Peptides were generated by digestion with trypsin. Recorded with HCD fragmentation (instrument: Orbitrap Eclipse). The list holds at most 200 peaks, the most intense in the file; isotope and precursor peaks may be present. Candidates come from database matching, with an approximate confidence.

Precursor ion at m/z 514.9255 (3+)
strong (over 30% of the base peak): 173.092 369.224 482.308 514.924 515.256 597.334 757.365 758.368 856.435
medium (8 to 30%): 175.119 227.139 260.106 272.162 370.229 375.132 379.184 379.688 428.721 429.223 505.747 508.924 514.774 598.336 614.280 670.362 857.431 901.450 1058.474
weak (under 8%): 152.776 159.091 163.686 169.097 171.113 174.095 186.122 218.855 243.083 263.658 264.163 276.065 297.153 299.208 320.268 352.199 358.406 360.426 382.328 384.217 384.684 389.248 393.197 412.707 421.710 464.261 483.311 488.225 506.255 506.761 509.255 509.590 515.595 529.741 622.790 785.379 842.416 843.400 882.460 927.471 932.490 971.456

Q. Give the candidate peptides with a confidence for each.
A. KGIWSEGN(+0.98)GSHTIR
Match confidence: 98%

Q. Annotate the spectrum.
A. 515.256 [precursor+++ M+1], 514.924 [precursor+++], 175.119 [y1+], 508.924 [precursor-H2O+++], 670.362 [y6+], 614.280 [y11-NH3++], 1058.474 [y10+], 159.091 [immonium W], 263.658 [y4++], 842.416 [y8+], 393.197 [y7++], 421.710 [y8++], 622.790 [y11++], 971.456 [y9+], 509.590 [precursor-H2O+++ M+2], 509.255 [precursor-H2O+++ M+1], 389.248 [y3+], 299.208 [b3+], 169.097 [b2-NH3+], 529.741 [y10++], 186.122 [b2+], 515.595 [precursor+++ M+2], 785.379 [y7+], 412.707 [y8-H2O++], 384.684 [y7-NH3++]

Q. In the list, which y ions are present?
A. y1, y3, y4, y6, y7, y8, y9, y10 and y11.

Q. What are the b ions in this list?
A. b2 and b3.

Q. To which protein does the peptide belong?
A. Staphylococcal nuclease domain-containing protein (Snd1, A0A9J7JA06), residues 161 to 174; it is shared, with other genes numbering 1.